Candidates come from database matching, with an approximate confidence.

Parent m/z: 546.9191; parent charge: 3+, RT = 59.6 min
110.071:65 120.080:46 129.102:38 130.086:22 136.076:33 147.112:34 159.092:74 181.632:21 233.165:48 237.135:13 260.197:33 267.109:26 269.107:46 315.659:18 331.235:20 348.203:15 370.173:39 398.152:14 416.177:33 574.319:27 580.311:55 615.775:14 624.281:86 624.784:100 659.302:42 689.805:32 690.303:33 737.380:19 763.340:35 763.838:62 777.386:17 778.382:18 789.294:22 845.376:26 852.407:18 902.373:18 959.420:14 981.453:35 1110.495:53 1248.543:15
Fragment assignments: H immonium = 110.07, F immonium = 120.08, y1-H2O+ = 129.10, y1-NH3+ = 130.09, Y immonium = 136.08, y1+ = 147.11, a2+ = 233.17, y2+ = 260.20, HE internal = 267.11, MH internal = 269.11, y3+ = 331.24, MHE internal = 398.15, FMH internal = 416.18, y5+ = 574.32, y10-NH3++ = 615.78, y10++ = 624.28, y10++ M+1 = 624.78, y11++ = 689.81, y11++ M+1 = 690.30, y6+ = 737.38, y12++ = 763.34, y12++ M+1 = 763.84, y7+ = 852.41, b7+ = 902.37, y8+ = 981.45, y9+ = 1110.50
Possible peptides:
- IFMHEEDYNEALK, secure
Mods: none; Elemental formula: C73H107N17O24S; Mass error: -2.5 ppm; Intensity explained: 72%; Cleavages seen: 11 of 12; Taxon: Arabidopsis thaliana; Observed mass: 1637.735 Da; Cleavage: one end was not made by the enzyme; Residues whose order the peaks leave open: N9-E10

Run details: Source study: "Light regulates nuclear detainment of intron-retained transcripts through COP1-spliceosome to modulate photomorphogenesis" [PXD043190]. The sample was obtained from Arabidopsis thaliana. Sample conditions: genotype: DCS1 overexpression (YFP tag); treatment: immunoprecipitation bait DCS1 (YFP tag). Proteins were digested with trypsin. The instrument was Orbitrap Fusion, and the fragmentation method was HCD.